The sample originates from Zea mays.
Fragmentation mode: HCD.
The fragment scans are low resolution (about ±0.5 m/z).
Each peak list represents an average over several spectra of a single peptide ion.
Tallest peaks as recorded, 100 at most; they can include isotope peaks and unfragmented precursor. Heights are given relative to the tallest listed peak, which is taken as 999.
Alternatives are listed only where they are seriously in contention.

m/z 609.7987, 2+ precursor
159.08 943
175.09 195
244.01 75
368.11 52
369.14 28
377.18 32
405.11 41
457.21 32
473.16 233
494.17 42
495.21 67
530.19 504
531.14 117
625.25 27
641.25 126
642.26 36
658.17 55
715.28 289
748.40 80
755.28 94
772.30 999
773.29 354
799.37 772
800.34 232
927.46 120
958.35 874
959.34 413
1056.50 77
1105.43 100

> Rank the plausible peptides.
#1 LFWGGQGPNDK - 99%

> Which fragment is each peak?
473.16 y4, 530.19 y5, 658.17 y6, 715.28 y7, 772.30 y8, 958.35 y9, 1105.43 y10, 641.25 y6-NH3, 755.28 y8-NH3, 159.08 imm. W, 531.14 y5 iso1, 642.26 y6-NH3 iso1, 773.29 y8 iso1, 959.34 y9 iso1

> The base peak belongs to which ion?
At m/z 772.30 the ion is y8, which denotes the last 8 residues (GGQGPNDK), charge 1+.

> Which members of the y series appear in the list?
y4, y5, y6, y7, y8, y9 and y10.